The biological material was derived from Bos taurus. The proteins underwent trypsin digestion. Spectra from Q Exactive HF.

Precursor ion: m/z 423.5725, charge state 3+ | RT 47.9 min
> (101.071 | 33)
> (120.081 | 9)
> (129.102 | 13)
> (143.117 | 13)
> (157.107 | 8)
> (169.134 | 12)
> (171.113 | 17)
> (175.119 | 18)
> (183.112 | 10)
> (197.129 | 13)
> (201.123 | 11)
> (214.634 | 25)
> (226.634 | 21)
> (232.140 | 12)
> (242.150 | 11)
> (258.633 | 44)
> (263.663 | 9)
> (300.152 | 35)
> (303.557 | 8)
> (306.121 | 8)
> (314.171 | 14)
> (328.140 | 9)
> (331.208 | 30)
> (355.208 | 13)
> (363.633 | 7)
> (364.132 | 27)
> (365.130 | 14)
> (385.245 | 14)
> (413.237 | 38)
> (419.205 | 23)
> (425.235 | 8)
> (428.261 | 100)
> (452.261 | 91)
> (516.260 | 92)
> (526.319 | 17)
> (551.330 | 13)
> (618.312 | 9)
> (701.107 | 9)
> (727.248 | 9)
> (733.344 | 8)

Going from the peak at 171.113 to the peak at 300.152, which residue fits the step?
The observed gap, 129.039, agrees with the residue mass of glutamate (E), 129.043.

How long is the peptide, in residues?
It has 11 residues.

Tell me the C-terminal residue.
R, that is, arginine.

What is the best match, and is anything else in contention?
  VAEILQVPPM(+15.99)R: 99%

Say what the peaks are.
175.12 y1, 419.21 y3, 516.26 y4, 258.63 y4++, 171.11 b2, 300.15 b3, 413.24 b4, 526.32 b5, 157.11 y1-H2O, 355.21 y3-CH4SO, 452.26 y4-CH4SO, 226.63 y4-CH4SO++, 551.33 y5-CH4SO, 143.12 a2, 385.25 a4, 314.17 int(AEI), 101.07 Q immonium

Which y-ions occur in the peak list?
y1, y3 and y4.

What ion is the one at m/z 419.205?
The signal at m/z 419.205 corresponds to y3, namely the last 3 residues (PMR), charge 1+.

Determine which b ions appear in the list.
b2, b3, b4 and b5.

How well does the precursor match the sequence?
A theoretical m/z of 423.5726 puts the error at -0.1 ppm.